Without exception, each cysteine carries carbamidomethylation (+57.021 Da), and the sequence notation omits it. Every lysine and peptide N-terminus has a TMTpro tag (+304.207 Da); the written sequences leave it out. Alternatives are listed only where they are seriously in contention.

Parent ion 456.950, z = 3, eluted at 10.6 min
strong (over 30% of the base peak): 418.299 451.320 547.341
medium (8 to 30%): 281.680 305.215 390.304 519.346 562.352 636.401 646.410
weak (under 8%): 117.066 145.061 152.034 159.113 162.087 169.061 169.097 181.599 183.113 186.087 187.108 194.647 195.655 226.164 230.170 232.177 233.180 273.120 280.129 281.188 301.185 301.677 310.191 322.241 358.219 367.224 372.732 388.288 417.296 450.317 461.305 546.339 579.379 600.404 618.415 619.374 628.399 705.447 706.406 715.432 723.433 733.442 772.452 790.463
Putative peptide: IEVSGQK (0.99)
Modifications: only the fixed ones
Calculated mass: 1367.8270 Da
Intensity explained: 86%
Bonds covered: 6 of 6
From protein: Ras-related protein Rab-14 (Rab14, Q91V41)
Protein positions: 53-59
Taxon: Mus musculus
Precursor neutral mass: 1367.828 Da
Peptide ends: one end was not made by the enzyme
Peaks accounted for: 451.320 = y1 | 226.164 = y1++ | 579.379 = y2 | 636.401 = y3 | 723.433 = y4 | 418.299 = b1 | 547.341 = b2 | 646.410 = b3 | 733.442 = b4 | 790.463 = b5 | 562.352 = y2-NH3 | 281.680 = y2-NH3++ | 619.374 = y3-NH3 | 310.191 = y3-NH3++ | 706.406 = y4-NH3 | 628.399 = b3-H2O | 715.432 = b4-H2O | 772.452 = b5-H2O | 390.304 = a1 | 519.346 = a2 | 618.415 = a3 | 705.447 = a4 | 117.066 = SG-CO internal | 145.061 = SG internal | 159.113 = VS-CO internal | 169.097 = VS-H2O internal | 186.087 = GQ internal | 187.108 = VS internal | 273.120 = SGQ internal | 305.215 = whole tag

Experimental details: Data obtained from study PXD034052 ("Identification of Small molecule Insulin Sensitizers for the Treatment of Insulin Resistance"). The sample analysed here came from Mus musculus. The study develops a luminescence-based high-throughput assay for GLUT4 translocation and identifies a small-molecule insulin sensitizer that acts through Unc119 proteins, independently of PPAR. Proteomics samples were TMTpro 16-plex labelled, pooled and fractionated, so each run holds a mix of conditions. Experimental condition: multiplex: pooled TMTpro-16plex channels of mixed experimental conditions. Digestion: trypsin. The peptide ions were fragmented by HCD; the mass spectrometer was Orbitrap Eclipse.